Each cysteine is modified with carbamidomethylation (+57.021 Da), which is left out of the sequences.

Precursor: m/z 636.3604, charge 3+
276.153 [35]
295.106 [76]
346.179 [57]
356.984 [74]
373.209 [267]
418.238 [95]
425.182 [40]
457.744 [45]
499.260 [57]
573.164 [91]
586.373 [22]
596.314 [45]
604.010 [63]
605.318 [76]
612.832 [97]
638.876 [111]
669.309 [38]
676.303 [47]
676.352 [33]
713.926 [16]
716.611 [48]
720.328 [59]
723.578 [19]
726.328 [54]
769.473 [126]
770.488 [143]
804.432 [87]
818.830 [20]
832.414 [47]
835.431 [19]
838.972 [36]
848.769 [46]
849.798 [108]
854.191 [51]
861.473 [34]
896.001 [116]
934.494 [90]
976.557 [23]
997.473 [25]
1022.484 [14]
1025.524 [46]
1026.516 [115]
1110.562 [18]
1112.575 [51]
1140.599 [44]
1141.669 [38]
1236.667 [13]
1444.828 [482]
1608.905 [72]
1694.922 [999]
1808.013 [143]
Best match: VLSYPAHEQIALLVPEK
Certainty: secure, 99%
Mods: none; Molecular formula: C89H143N21O25; Error: +1.6 ppm; Matched intensity: 55%; Cleavages seen: 10 of 16; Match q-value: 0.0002; Protein's organism: Homo sapiens; Observed mass: 1906.059 Da; Residues the ladder does not order: P5-A6, H7-Q9, L12-V14, E16-K17
Fragment matches:
| m/z | ion |
|---|---|
| 276.15 | y2 |
| 373.21 | y3 |
| 769.47 | y7 |
| 638.88 | y11(2+) |
| 1444.83 | y13 |
| 804.43 | y14(2+) |
| 1694.92 | y15 |
| 1808.01 | y16 |
| 1025.52 | b9 |
| 605.32 | b11(2+) |
| 896.00 | y16-17(2+) |
| 596.31 | b11-18(2+) |

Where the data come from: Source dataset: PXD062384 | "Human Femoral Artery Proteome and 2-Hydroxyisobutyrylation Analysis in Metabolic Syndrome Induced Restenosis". Sample: Homo sapiens. The peptides come from proteins digested with trypsin. MS used: timsTOF Pro. The software merged each recognised isotope cluster into one peak at charge 1.